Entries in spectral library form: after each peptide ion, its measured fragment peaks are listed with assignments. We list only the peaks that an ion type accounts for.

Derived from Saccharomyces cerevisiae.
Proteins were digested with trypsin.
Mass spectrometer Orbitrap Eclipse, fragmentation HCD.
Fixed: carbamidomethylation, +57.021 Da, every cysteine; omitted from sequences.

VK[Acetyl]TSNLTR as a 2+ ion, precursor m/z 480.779
[126.09 47](imm(K(ac)-NH3))  [143.12 3](imm(K(ac)))  [158.09 5](y1-NH3)  [175.12 19](y1)  [253.16 4](b2-NH3)  [259.14 5](y2-NH3)  [270.18 15](b2)  [276.17 12](y2)  [389.25 13](y3)  [422.24 3](y7-H2O(2+))
[431.24 5](y7(2+))  [486.27 3](y4-NH3)  [503.29 4](y4)  [590.33 24](y5)  [673.36 3](y6-H2O)  [674.35 3](y6-NH3)  [691.37 100](y6)  [843.47 5](y7-H2O)  [861.48 23](y7)
Estimated probability: 99%

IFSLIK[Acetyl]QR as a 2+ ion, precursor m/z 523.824
[120.08 24](imm(F))  [126.09 6](imm(K(ac)-NH3))  [173.13 3](internal SL-CO)  [175.12 7](y1)  [201.12 2](internal SL)  [207.11 1](internal FS-CO)  [233.17 42](a2)  [235.11 3](internal FS)  [261.16 15](b2)  [286.15 2](y2-NH3)
[293.69 2](y4(2+))  [299.17 1](internal K[Acetyl]Q)  [303.18 4](y2)  [314.21 1](internal SLI)  [330.18 10](b3-H2O)  [348.19 8](b3)  [350.23 2](y5(2+))  [384.74 1](y6-H2O(2+))  [433.28 1](a4)  [443.27 2](b4-H2O)
[456.26 3](y3-NH3)  [458.28 2](y7-H2O(2+))  [461.28 1](b4)  [473.28 21](y3)  [484.31 1](internal SLIK[Acetyl])  [569.34 2](y4-NH3)  [586.37 29](y4)  [699.45 16](y5)  [768.47 2](y6-H2O)  [769.46 2](y6-NH3)
[786.48 100](y6)  [915.54 3](y7-H2O)  [933.55 24](y7)
Estimated probability: 99%